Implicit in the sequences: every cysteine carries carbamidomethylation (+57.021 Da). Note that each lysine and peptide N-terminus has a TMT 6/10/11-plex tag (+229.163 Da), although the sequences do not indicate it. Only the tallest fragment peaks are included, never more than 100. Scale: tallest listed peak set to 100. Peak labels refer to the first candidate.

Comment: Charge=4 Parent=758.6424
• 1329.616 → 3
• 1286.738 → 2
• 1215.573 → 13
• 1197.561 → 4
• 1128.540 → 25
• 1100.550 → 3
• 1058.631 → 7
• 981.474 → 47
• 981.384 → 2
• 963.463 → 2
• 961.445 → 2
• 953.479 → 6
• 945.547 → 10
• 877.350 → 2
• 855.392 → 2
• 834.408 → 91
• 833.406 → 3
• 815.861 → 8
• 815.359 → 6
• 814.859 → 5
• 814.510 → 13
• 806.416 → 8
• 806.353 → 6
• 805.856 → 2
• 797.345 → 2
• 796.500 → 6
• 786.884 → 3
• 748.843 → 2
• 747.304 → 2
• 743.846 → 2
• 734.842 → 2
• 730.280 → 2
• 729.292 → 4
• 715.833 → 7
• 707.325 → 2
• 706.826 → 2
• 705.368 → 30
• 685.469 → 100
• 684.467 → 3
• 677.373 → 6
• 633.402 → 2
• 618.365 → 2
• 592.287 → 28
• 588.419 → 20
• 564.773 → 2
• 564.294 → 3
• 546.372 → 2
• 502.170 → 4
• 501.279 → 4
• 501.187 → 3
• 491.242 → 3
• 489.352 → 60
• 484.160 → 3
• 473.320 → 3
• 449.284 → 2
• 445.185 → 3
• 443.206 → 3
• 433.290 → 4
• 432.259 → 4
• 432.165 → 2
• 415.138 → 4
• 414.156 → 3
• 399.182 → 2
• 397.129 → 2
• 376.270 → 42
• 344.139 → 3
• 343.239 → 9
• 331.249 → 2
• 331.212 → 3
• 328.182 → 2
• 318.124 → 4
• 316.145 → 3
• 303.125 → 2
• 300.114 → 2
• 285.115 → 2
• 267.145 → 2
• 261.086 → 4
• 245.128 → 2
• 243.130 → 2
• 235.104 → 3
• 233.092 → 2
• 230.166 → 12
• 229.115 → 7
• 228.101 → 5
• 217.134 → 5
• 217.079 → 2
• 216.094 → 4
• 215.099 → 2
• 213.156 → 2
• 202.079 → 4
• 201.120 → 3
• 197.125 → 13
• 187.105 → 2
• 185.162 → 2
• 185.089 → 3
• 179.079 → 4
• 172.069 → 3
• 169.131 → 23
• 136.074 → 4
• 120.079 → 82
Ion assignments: 685.469 is y4, 834.408 is b5, 120.079 is immonium F, 489.352 is y2, 981.474 is b6, 376.270 is y1, 705.368 is b4, 592.287 is b3, 1128.540 is b7, 169.131 is int. PV-CO, 588.419 is y3, 814.510 is y5, 197.125 is int. PV, 1215.573 is b8, 230.166 is whole tag, 945.547 is y6, 343.239 is y4^2, 806.416 is a5, 229.115 is int. VE, 1058.631 is y7, 796.500 is y5-H2O, 953.479 is a6, 677.373 is a4, 217.134 is int. LM-CO, 261.086 is int. ME, 216.094 is int. NT, 432.259 is b2, 318.124 is int. TTD, 1197.561 is b8-H2O, 202.079 is int. SN, 1329.616 is b9, 1100.550 is a7, 445.185 is int. TDVE, 316.145 is int. TDV, 331.212 is b1, 344.139 is int. DVE, 564.294 is a3, 235.104 is int. FS, 443.206 is int. DVEV, 201.120 is int. VE-CO, 243.130 is int. LE, 300.114 is int. TTD-H2O, 1286.738 is y9, 432.165 is int. NTTD, 233.092 is int. ME-CO, 187.105 is int. DV-CO, 213.156 is int. VL, 185.162 is int. VL-CO, 217.079 is int. TD, 963.463 is b6-H2O, 303.125 is int. SNT, 285.115 is int. SNT-H2O, 328.182 is int. VEV, 245.128 is int. LM, 215.099 is int. DV
Assignment: TTCLEFFSNTTDVEVLMEPVLK, 99%
Modifications: only the fixed ones | Share of listed intensity explained: 84% | Cleavages seen: 17 of 21 | Protein match: Thymidine kinase 2, mitochondrial (Tk2, Q9R088)

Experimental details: Origin (species): Mus musculus. The sample: run type: fraction series; material: striatum; mixed conditions: vehicle + L-dopa and sitagliptin + L-dopa; fraction: fraction 05. Proteins were proteolysed with trypsin. Instrument = Orbitrap Exploris 240; fragmentation = HCD.